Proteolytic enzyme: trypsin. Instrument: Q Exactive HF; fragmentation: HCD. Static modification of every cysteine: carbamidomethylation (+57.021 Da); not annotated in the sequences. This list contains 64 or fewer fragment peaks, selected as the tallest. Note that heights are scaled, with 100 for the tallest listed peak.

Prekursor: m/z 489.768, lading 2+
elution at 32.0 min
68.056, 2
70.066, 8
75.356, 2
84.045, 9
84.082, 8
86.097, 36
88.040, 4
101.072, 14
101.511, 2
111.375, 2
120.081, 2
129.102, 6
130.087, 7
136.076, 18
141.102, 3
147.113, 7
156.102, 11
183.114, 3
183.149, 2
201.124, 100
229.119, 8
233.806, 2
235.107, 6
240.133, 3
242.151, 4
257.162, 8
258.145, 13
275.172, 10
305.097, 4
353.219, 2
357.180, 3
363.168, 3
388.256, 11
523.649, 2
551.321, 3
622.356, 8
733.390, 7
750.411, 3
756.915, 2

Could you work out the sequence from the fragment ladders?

In neutral form, the 2+ precursor at m/z 489.768 has a mass of 977.521 Da.

y ions, from the C-terminus, starting at water plus a proton (19.018):
y1 147.113: +128.095 = K
y2 275.172: +128.059 = Q
y3 388.256: +113.084 = L/I
y4 551.321: +163.065 = Y
y5 622.356: +71.035 = A
y6 750.411: +128.055 = Q
From the final y ion to the full peptide (MH+): 228.12 = a gap that fits D + L/I, or E + V (order open)

Take a proton (1.007) as the start and read the b series from the N-terminus:
b2 229.119: +228.112 = a gap that fits D + L/I, or E + V, or M + P (order open)
b3 357.180: +128.061 = Q

What the steps support is [228.112]QAYLQK; they leave the rest open. Each L may be isoleucine.

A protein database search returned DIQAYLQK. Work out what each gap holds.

DI weighs 228.111, for the gap of 228.112.
Peptide mass: 977.518 Da (calculated).

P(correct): 99%
Fragment ions: y1+ +K 147.113 | y2+ +Q 275.172 | y3+ +L 388.256 | y4+ +Y 551.321 | y5+ +A 622.356 | y6+ +Q 750.411 | b2+ +DI 229.119 | b3+ +Q 357.180 | y1-H2O+ 129.102 | y1-NH3+ 130.087 | y2-H2O+ 257.162 | y2-NH3+ 258.145 | y6-NH3+ 733.390 | a1+ 88.040 | a2+ 201.124 | internal-AY 235.107 | internal-IQ 242.151 | internal-QAY 363.168 | Q-NH3 immonium 84.045 | K-NH3 immonium 84.082 | L/I immonium 86.097 | Q immonium 101.072 | Y immonium 136.076